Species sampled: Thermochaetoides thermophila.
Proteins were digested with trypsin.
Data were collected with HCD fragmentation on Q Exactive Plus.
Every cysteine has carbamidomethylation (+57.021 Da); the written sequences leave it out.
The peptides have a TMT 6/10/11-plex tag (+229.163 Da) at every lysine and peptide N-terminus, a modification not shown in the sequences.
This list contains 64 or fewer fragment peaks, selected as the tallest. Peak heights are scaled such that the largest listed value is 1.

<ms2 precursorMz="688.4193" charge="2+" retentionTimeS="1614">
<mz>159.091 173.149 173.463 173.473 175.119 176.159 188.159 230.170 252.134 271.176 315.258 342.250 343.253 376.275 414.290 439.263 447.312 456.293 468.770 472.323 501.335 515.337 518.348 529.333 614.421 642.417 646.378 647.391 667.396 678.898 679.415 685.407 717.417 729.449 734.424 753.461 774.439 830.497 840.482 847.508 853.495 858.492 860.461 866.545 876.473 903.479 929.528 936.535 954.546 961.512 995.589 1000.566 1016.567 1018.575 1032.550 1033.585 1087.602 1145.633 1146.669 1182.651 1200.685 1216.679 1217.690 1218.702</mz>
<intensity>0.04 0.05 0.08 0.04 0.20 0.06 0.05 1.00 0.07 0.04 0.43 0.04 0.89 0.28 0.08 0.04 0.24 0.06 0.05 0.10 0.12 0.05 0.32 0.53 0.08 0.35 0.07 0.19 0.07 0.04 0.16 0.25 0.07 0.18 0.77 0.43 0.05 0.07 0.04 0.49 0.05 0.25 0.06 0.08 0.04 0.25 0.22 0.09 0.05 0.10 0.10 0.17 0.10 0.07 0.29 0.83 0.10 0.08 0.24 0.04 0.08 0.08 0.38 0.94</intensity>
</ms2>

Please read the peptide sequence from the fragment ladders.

The precursor ion (m/z 688.4193, charge 2+) has a neutral mass of 1374.824 Da.

y-ion series, C-terminus onward, starting at 19.018 (water plus a proton):
y1 376.275: +357.257 = K(+229.16)
y2 447.312: +71.037 = A
y3 518.348: +71.036 = A
y4 647.391: +129.043 = E
y5 734.424: +87.033 = S
y6 847.508: +113.084 = L/I
y7 1033.585: +186.077 = W
Last y ion to whole peptide (MH+): 342.25 = L/I with the terminal +229.16

b fragments, read from the N-terminus, starting with one proton (1.007):
b1 343.253: +342.246 = L/I with the terminal +229.16
b2 529.333: +186.080 = W
b3 642.417: +113.084 = L/I
b4 729.449: +87.032 = S
b5 858.492: +129.043 = E
b6 929.528: +71.036 = A
b7 1000.566: +71.038 = A
Taking water and the last b ion from MH+ leaves 357.25 = K(+229.16)

Result: LWLSEAAK, 1374.828 Da (calculated). The ladders do not distinguish L from I.

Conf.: 0.99
Peak identities: imm. W = 159.09; cleaved tag = 230.17; a1 = 315.26; b1 = 343.25; y1 = 376.28; y2 = 447.31; a2 = 501.34; y3 = 518.35; b2 = 529.33; a3 = 614.42; b3 = 642.42; y4 = 647.39; parent-H2O 2+ = 679.42; b4 = 729.45; y5 = 734.42; a5 = 830.50; b5-H2O = 840.48; y6 = 847.51; b5 = 858.49; b6 = 929.53; b7 = 1000.57; y7-NH3 = 1016.57; y7 = 1033.59
Probably mixed in: IATMAGEIALR (2+), giving y1 = 175.12; b2 = 414.29; y4 = 472.32; b3 = 515.34; b4 = 646.38; b5 = 717.42; b6 = 774.44; y8 = 860.46; b7 = 903.48; y9 = 961.51; y10 = 1032.55; b9 = 1087.60; b10 = 1200.69